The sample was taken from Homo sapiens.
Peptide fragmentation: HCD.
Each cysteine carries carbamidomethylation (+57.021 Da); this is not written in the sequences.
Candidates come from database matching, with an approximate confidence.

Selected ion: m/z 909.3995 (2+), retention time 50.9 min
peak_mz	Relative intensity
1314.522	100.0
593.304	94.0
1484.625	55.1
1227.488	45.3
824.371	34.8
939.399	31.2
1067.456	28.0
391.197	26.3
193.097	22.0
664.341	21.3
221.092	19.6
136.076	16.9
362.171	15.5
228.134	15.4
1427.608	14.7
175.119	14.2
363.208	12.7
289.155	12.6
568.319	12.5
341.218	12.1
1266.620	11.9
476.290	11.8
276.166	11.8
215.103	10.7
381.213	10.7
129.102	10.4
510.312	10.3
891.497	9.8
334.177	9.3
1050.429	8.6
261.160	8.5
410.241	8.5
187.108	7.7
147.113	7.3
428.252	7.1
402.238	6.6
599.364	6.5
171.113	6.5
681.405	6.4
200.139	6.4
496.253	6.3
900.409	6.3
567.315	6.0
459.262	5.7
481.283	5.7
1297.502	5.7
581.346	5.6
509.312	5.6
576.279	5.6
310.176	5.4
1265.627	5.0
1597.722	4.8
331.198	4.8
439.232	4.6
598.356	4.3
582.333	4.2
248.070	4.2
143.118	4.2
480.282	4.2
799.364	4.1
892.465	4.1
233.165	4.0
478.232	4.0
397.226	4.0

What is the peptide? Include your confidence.
GYIGLSCQDCAPGYTR [confident, 99%]

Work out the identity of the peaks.
136.076 immonium Y
143.118 internal IG-28
171.113 internal IG
175.119 y1
193.097 a2
221.092 b2
248.070 internal SC
276.166 y2
334.177 b3
391.197 b4
439.232 y3
496.253 y4
576.279 y5-17
593.304 y5
664.341 y6
799.364 y14^2
824.371 y7
939.399 y8
1050.429 y9-17
1067.456 y9
1227.488 y10
1297.502 y11-17
1314.522 y11
1427.608 y12
1484.625 y13
1597.722 y14

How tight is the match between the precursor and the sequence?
-1.5 ppm, based on a calculated m/z of 909.4009.